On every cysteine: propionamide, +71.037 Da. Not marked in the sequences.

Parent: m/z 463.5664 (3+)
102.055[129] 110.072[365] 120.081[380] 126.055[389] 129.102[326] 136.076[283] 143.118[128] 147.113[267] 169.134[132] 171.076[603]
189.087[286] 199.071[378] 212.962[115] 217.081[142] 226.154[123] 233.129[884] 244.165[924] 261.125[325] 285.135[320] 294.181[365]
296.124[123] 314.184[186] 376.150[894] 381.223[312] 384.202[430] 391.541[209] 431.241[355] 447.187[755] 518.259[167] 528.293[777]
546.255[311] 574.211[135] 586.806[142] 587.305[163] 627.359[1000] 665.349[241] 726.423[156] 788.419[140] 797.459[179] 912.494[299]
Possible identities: {"ESPYDAVVFHPK": 0.99}
PTMs: none
Formula: C65H93N15O19
Matched intensity: 81%
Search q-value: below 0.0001
Source protein: Porphobilinogen deaminase (HMBS, Q2KIN5)
Precursor neutral mass: 1387.677 Da
Stretches of unproven order: E1-S2, P3-Y4
Assignments: 102.055 a1, 110.072 immonium H, 120.081 immonium F, 129.102 y1-H2O, 136.076 immonium Y, 147.113 y1, 189.087 a2, 199.071 b2-H2O, 217.081 b2, 226.154 y2-H2O, 233.129 PY-CO internal, 244.165 y2, 261.125 PY internal, 285.135 FH internal, 296.124 b3-H2O, 314.184 y5(2+), 376.150 PYD internal, 381.223 y3, 384.202 VFH internal, 391.541 y10(3+), 447.187 PYDA internal, 528.293 y4, 546.255 PYDAV internal, 574.211 b5-H2O, 586.806 y10(2+), 587.305 y10(2+)+i, 627.359 y5, 726.423 y6, 797.459 y7, 912.494 y8

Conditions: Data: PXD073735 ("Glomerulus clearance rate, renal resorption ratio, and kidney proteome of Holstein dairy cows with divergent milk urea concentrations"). This sample is of Bos taurus origin. Conditions of this sample: strain: German Holstein; material: kidney cortex and medulla; medium: total mixed ration, 15% crude protein. Enzyme: trypsin. For these measurements the instrument was Q Exactive HF.